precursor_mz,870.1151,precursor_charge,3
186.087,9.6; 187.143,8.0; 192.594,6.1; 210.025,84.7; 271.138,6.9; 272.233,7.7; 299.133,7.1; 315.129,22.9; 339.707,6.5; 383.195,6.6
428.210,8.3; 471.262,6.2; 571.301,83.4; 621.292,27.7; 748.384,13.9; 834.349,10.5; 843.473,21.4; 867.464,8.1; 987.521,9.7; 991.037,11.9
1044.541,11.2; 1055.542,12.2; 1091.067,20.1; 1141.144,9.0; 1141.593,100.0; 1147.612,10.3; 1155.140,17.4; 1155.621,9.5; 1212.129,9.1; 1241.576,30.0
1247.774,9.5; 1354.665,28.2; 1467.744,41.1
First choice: ANELAEDNRLDILPGGSPNSLREK (prob. 90%)
Modified residues: none
Chemical formula: C109H182N34O40
Calculated monoisotopic mass: 2607.3253 Da
Precursor error: -0.7 ppm
Intensity explained: 69%
Cleavages seen: 11 of 23
Stretches of unproven order: A1-N2, D7-D11, G16-S17, P18-K24
Matched peaks:
- y7, 843.473
- y9, 987.521
- y10, 1044.541
- y11, 1141.593
- y11^2, 571.301
- y18^2, 991.037
- y19^2, 1055.542
- y20^2, 1091.067
- y21^2, 1147.612
- y22^2, 1212.129
- b2, 186.087
- b3, 315.129
- b4, 428.210
- b11, 1241.576
- b11^2, 621.292
- b12, 1354.665
- b13, 1467.744
- internal SPN, 299.133

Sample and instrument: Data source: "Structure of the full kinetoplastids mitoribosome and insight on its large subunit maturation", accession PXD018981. Organisms in this study: Leishmania tarentolae and Trypanosoma cruzi cruzi. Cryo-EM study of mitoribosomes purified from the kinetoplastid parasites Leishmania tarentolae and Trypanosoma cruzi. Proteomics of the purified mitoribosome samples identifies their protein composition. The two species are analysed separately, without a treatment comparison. Proteolytic enzyme: trypsin. Run on Q Exactive.